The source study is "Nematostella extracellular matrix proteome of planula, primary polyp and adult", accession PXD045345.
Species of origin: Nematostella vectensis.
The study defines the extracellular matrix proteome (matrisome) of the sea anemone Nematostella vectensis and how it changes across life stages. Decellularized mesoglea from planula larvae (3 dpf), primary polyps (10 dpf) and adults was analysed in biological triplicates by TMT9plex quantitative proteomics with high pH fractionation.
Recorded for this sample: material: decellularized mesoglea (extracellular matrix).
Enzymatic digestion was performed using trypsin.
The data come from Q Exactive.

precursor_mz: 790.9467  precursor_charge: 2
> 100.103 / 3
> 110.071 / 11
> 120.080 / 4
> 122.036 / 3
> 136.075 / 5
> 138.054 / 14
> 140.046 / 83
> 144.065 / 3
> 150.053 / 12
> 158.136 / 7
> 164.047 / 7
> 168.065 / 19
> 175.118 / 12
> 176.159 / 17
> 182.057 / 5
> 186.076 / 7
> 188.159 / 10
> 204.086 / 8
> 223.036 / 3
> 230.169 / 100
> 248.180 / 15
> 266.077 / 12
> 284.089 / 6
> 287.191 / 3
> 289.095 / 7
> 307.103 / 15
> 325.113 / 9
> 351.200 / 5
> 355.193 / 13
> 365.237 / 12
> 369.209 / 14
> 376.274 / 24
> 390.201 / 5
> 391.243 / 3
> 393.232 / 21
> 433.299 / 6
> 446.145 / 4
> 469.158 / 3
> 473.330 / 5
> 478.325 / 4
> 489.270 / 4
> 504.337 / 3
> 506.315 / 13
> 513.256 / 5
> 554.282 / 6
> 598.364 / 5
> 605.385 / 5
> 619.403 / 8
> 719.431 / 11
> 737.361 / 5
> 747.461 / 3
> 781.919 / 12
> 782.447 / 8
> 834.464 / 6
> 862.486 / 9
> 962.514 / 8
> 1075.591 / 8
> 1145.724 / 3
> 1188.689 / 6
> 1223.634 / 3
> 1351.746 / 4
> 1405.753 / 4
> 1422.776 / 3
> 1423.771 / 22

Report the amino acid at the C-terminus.
Residue: lysine (K).

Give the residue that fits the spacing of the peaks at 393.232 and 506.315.
Delta = 113.083; match: leucine or isoleucine (L/I) (residue mass 113.084).

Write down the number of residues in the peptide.
It has 9 residues.

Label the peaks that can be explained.
376.274 (y(1)); 504.337 (y(2)); 605.385 (y(3)); 719.431 (y(4)); 834.464 (y(5)); 962.514 (y(6)); 1075.591 (y(7)); 1188.689 (y(8)); 393.232 (b(1)); 506.315 (b(2)); 619.403 (b(3)); 747.461 (b(4)); 862.486 (b(5)); 365.237 (a(1)); 478.325 (a(2)); 782.447 (p-NH3++); 136.075 (imm(Y)); 230.169 (cleaved tag)

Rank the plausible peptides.
- (tmt)-YILQDNTQK(tmt) - 90%

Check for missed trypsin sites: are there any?
None.

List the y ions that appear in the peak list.
y1, y2, y3, y4, y5, y6, y7 and y8.

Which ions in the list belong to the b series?
b1, b2, b3, b4 and b5.